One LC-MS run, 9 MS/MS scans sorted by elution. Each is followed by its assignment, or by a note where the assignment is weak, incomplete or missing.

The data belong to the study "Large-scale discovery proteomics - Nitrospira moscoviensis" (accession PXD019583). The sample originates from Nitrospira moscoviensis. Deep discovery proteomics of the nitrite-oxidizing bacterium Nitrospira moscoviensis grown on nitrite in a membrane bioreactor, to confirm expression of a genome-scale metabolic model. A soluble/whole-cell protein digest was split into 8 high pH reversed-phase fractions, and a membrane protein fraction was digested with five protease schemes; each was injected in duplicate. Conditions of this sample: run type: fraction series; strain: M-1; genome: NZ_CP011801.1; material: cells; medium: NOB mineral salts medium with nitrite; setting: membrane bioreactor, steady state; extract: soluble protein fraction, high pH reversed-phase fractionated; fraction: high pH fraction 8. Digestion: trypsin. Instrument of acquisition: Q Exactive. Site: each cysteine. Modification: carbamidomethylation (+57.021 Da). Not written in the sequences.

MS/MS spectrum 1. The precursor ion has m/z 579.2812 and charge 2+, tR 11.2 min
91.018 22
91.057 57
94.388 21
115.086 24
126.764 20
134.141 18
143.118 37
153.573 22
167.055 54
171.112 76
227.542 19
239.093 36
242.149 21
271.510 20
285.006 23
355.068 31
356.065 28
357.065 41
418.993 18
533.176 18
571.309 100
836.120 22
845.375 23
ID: VAAANCPPTEK (0.90)
Modified residues: only the fixed ones
Bonds covered: 4 of 10
Organism: Nitrospira moscoviensis
Precursor neutral mass: 1156.548 Da
What each peak is: 143.12 a2, 171.11 b2, 242.15 b3, 571.31 y5, 845.38 y7

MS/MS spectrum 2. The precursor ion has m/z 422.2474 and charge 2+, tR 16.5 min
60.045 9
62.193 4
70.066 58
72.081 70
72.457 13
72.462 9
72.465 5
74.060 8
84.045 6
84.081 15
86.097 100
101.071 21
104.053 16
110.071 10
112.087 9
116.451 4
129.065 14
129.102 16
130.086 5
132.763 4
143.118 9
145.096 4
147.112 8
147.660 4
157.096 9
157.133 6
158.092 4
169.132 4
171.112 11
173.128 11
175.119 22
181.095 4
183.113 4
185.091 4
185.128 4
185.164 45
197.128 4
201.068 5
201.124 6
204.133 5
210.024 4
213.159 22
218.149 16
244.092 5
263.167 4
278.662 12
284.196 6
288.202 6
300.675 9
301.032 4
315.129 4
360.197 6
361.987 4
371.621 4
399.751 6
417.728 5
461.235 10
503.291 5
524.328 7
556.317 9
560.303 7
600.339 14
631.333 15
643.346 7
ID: VLAVGADAK (0.98)
Modified residues: none
Bonds covered: 5 of 8
Organism: Nitrospira moscoviensis
Precursor neutral mass: 842.480 Da
What each peak is: 72.08 Imm-V, 84.08 Imm-K-NH3, 86.10 Imm-L/I, 101.07 int. GA-CO, 129.07 int. GA, 129.10 y1-H2O, 130.09 y1-NH3, 143.12 int. AV-CO, 147.11 y1, 157.10 int. VG, 157.13 int. LA-CO, 171.11 int. AV, 185.13 int. LA, 185.16 a2, 201.12 y2-NH3, 213.16 b2, 218.15 y2, 244.09 int. GAD, 284.20 b3, 315.13 int. GADA, 461.24 y5, 560.30 y6, 631.33 y7

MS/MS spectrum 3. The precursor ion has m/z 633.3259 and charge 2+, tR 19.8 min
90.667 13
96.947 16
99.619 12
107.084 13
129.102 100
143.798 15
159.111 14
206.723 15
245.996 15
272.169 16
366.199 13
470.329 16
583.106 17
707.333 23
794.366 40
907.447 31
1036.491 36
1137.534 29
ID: KTELSAYSNPR (0.99)
Modified residues: none
Bonds covered: 6 of 10
Organism: Nitrospira moscoviensis
Precursor neutral mass: 1264.637 Da
What each peak is: 272.17 y2, 707.33 y6, 794.37 y7, 907.45 y8, 1036.49 y9, 1137.53 y10

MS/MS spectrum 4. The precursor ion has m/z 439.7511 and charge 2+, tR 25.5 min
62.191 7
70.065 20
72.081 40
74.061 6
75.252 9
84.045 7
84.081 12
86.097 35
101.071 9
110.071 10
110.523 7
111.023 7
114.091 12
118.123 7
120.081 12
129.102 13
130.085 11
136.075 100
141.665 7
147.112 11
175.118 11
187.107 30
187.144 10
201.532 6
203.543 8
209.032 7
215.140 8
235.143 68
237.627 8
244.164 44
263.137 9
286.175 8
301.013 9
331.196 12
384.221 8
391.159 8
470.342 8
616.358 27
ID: YVTLASPK (0.98)
Modified residues: none
Bonds covered: 4 of 7
Organism: Nitrospira moscoviensis
Precursor neutral mass: 877.488 Da
What each peak is: 70.07 Imm-P, 72.08 Imm-V, 74.06 Imm-T, 84.08 Imm-K-NH3, 86.10 Imm-L/I, 129.10 y1-H2O, 130.09 y1-NH3, 136.08 Imm-Y, 147.11 y1, 187.14 int. TL-CO, 215.14 int. TL, 235.14 a2, 244.16 y2, 263.14 b2, 286.18 int. TLA, 331.20 y3, 384.22 y4-H2O, 616.36 y6

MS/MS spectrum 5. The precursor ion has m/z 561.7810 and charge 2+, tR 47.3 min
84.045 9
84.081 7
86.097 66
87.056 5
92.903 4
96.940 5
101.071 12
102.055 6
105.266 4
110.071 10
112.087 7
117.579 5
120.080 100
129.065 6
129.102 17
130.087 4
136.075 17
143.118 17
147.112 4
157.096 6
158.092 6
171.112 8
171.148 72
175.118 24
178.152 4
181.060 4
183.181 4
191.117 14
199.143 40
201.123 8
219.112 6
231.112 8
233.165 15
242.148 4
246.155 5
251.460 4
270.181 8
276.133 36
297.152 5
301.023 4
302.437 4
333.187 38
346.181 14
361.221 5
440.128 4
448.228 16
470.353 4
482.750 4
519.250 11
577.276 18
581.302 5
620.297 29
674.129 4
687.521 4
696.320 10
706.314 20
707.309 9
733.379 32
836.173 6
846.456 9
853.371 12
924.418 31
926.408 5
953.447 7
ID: VVAFEEAMAR (0.99)
Modified residues: none
Bonds covered: 7 of 9
Organism: Nitrospira moscoviensis
Precursor neutral mass: 1121.547 Da
What each peak is: 84.05 Imm-E-H2O, 102.06 Imm-E, 112.09 Imm-R-NH3, 120.08 Imm-F, 158.09 y1-NH3, 171.15 a2, 175.12 y1, 199.14 b2, 246.16 y2, 270.18 b3, 448.23 y4, 577.28 y5, 706.31 y6, 853.37 y7, 924.42 y8

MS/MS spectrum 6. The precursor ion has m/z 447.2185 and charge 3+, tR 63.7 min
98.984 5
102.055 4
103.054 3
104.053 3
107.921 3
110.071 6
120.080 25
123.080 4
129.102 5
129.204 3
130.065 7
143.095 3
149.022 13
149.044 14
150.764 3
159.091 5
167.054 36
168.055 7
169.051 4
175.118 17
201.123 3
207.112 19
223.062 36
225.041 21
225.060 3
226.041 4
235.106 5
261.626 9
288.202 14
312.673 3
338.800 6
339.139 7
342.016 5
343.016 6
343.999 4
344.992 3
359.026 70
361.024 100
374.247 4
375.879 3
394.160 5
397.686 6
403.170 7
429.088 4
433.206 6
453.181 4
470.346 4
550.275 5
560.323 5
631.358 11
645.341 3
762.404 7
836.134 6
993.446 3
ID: LSFDDMAWAKR (0.90)
Modified residues: none
Bonds covered: 6 of 10
Organism: Nitrospira moscoviensis
Precursor neutral mass: 1338.634 Da
What each peak is: 104.05 Imm-M, 120.08 Imm-F, 159.09 Imm-W, 175.12 y1, 201.12 b2, 374.25 y3, 560.32 y4, 631.36 y5, 762.40 y6

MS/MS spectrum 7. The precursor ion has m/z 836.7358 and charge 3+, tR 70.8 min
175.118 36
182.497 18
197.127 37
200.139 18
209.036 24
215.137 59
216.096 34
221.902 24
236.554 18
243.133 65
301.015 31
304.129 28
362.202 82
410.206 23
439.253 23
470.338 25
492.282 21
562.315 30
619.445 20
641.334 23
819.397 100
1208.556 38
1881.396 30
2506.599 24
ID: ELLTAMANIQSQSTSNPCSISQK (0.60)
Precursor neutral mass: 2507.186 Da
What each peak is: 215.14 a2, 216.10 int. QS, 243.13 b2, 304.13 int. TAM, 362.20 y3, 410.21 y7^2, 439.25 b4-H2O, 562.32 y5, 641.33 b6-H2O, 819.40 y7, 1208.56 y11

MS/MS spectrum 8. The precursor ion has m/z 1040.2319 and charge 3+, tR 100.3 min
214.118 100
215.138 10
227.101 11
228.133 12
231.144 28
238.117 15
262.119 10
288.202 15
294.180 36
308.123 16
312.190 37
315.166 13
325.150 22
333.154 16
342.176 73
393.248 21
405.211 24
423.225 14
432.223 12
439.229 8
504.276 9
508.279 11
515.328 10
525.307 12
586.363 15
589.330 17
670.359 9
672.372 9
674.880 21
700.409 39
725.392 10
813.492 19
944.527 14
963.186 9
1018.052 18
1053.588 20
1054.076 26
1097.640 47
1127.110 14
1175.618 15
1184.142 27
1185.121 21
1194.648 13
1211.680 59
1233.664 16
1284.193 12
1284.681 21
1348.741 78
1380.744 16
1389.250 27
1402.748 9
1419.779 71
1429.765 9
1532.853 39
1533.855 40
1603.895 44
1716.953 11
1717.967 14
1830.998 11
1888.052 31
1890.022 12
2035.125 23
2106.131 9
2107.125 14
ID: NVQPLTVNFAFGNLALAHNGNLINAQVLR (0.99)
Modified residues: none
Bonds covered: 21 of 28
Organism: Nitrospira moscoviensis
Precursor neutral mass: 3117.674 Da
What each peak is: 214.12 b2, 215.14 int. LT, 228.13 int. VQ, 262.12 int. NF, 288.20 y2, 294.18 int. PLT-H2O, 312.19 int. PLT, 315.17 int. TVN, 325.15 b3-NH3, 333.15 int. NFA, 342.18 b3, 432.22 int. VNFA, 439.23 b4, 515.33 y4, 586.36 y5, 672.37 int. PLTVNF, 674.88 y12^2, 700.41 y6, 813.49 y7, 944.53 y18^2, 1018.05 y19^2, 1053.59 y20^2, 1097.64 y10, 1127.11 y21^2, 1175.62 y22-NH3^2, 1184.14 y22^2, 1194.65 y11-NH3, 1211.68 y11, 1233.66 y23^2, 1284.19 y24^2, 1348.74 y12, 1380.74 y26-NH3^2, 1389.25 y26^2, 1402.75 y13-NH3, 1419.78 y13, 1532.85 y14, 1533.86 y14 isotope, 1603.90 y15, 1888.05 y18, 2035.13 y19, 2106.13 y20, 2107.13 y20 isotope

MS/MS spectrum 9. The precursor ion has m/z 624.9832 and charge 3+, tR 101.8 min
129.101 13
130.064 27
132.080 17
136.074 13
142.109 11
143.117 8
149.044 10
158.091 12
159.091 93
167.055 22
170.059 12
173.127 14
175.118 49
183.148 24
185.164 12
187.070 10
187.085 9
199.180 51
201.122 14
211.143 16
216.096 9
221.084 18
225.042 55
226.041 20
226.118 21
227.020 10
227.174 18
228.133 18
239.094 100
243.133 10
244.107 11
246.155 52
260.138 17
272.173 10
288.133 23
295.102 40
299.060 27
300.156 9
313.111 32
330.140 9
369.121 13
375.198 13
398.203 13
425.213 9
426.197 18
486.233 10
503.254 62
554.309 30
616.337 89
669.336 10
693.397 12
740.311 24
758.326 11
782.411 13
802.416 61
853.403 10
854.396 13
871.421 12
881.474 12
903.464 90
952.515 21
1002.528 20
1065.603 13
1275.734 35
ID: QSNLEGELVTWIQEAR (0.99)
Modified residues: none
Bonds covered: 11 of 15
Organism: Nitrospira moscoviensis
Precursor neutral mass: 1871.928 Da
What each peak is: 158.09 y1-NH3, 159.09 Imm-W, 173.13 int. VT-CO, 175.12 y1, 187.07 int. EG, 201.12 int. VT, 216.10 b2, 228.13 int. NL, 243.13 int. LE, 246.16 y2, 260.14 int. TW-CO, 288.13 int. TW, 300.16 y5-NH3^2, 313.11 b3-NH3, 330.14 b3, 375.20 y3, 425.21 b4-H2O, 426.20 b4-NH3, 486.23 y4-NH3, 503.25 y4, 616.34 y5, 740.31 b7-H2O, 758.33 b7, 802.42 y6, 853.40 b8-H2O, 871.42 b8, 903.46 y7, 1002.53 y8
Probable second peptide in the scan: LLGSVQPLLAVLDHLER [z=3] - 227.17 b2, 782.41 y6, 881.47 y7, 952.52 y8, 1065.60 y9, 1275.73 y11